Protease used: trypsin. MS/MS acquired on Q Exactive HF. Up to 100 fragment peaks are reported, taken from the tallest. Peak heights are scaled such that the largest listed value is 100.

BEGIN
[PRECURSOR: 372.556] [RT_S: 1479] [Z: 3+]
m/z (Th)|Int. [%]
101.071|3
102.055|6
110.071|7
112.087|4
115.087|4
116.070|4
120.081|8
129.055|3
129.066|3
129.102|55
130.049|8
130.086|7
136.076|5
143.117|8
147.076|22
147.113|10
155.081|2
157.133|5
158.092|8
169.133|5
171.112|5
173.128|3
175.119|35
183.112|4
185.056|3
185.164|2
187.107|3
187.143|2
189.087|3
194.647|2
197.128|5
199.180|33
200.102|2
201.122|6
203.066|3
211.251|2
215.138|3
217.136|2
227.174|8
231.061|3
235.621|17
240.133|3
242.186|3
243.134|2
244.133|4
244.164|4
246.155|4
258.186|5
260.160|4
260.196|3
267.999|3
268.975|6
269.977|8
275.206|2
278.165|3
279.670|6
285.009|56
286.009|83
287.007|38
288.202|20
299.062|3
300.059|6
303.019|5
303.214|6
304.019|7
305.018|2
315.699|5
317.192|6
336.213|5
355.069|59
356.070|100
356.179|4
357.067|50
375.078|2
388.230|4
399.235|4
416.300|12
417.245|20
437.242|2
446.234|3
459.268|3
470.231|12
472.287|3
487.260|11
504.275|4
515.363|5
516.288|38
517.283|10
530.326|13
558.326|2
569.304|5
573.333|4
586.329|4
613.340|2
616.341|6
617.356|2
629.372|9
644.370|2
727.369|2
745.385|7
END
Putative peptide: KRSDVLEIR (highly likely, 90%)
Mods: none
Elemental formula: C47H86N16O15
Calculated mass: 1114.6459 Da
Bonds covered: 5 of 8
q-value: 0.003
Order not fixed by the main ion series: K1-D4
Annotated peaks:
ion	m/z
immonium E	102.06
immonium R-NH3	112.09
y1-NH3+	158.09
y1+	175.12
b4-NH3++	235.62
b4++	244.13
y2+	288.20
y3-H2O+	399.24
y3+	417.25
a4+	459.27
b4-NH3+	470.23
b4+	487.26
y4+	530.33
precursor++	558.33
b5-NH3+	569.30
b5+	586.33